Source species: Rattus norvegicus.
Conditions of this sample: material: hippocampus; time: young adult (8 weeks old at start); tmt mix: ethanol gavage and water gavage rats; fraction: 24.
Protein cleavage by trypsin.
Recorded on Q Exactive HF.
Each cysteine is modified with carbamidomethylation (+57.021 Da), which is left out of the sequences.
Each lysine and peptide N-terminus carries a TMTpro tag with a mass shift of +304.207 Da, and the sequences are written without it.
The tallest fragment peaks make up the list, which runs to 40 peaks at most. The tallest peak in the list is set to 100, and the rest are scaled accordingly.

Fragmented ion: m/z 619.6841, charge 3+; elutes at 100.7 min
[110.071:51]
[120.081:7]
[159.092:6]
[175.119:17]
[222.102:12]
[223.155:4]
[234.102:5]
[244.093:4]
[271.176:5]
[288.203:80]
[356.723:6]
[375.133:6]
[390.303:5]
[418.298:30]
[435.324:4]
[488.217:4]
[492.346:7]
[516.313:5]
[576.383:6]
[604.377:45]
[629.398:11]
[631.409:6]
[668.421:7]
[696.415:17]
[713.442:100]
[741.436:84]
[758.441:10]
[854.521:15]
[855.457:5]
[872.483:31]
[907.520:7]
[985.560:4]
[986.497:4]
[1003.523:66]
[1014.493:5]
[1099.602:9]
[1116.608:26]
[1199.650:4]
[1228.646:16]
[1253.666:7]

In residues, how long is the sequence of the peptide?
It has 12 residues.

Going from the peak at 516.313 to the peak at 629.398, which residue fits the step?
They sit 113.085 apart, and that matches leucine or isoleucine (L/I) (residue mass 113.084).

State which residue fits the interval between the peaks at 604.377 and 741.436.
The match is histidine (H): gap 137.059, residue mass 137.059.

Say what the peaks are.
175.119 [y1 +R]; 288.203 [y2 +L]; 516.313 [y4 +LD]; 629.398 [y5 +I]; 758.441 [y6 +E]; 872.483 [y7 +N]; 1003.523 [y8 +M]; 1116.608 [y9 +I]; 1253.666 [y10 +H]; 418.298 [b1 +L]; 604.377 [b2 +W]; 741.436 [b3 +H]; 854.521 [b4 +I]; 985.560 [b5 +M]; 1099.602 [b6 +N]; 1228.646 [b7 +E]; 271.176 [y2-NH3]; 855.457 [y7-NH3]; 986.497 [y8-NH3]; 390.303 [a1]; 576.383 [a2]; 713.442 [a3]; 244.093 [int. NE]; 375.133 [int. MNE]; 488.217 [int. IMNE]; 110.071 [Imm-H]; 159.092 [Imm-W]

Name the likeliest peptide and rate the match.
LWHIMNEILDLR
Estimated confidence: 99%